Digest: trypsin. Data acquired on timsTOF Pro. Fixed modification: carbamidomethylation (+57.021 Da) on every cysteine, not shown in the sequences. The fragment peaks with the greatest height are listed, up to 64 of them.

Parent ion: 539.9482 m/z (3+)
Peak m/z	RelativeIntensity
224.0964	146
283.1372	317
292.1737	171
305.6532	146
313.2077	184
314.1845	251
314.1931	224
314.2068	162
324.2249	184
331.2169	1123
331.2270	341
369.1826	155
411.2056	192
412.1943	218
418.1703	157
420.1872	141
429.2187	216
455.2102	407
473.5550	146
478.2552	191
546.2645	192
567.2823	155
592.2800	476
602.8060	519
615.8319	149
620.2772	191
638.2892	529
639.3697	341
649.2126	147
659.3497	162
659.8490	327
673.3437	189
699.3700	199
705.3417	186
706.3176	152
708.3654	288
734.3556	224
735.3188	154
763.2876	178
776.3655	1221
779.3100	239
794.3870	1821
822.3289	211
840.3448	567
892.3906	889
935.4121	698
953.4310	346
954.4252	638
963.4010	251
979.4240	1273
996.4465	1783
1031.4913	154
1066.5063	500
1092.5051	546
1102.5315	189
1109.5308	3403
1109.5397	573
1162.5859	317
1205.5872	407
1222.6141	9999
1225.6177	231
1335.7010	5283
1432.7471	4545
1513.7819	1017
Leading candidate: NAPIILSDANYDRR
ID confidence: confident, 99%
Modifications: none
Monoisotopic mass: 1616.8271 Da
Intensity explained: 75%
Cleavages seen: 8 of 13
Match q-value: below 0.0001
Observed mass: 1616.823 Da
What each peak is:
b(3)	283.14
y(2)-H2O	313.21
y(2)-NH3	314.19
internal ILS	314.21
internal PII	324.22
y(2)	331.22
y(3)-NH3	429.22
y(7) 2+	455.21
y(12) 3+	478.26
y(9)-H2O 2+	546.26
y(4)-NH3	592.28
y(10)-H2O 2+	602.81
internal PIILSD	639.37
y(11)-H2O 2+	659.35
y(5)-H2O	705.34
y(5)-NH3	706.32
y(12)-NH3 2+	708.37
y(6)	794.39
y(7)-NH3	892.39
y(8)-NH3	979.42
y(8)	996.45
y(9)-NH3	1092.51
y(9)	1109.53
y(10)-NH3	1205.59
y(10)	1222.61
y(11)	1335.70
y(12)	1432.75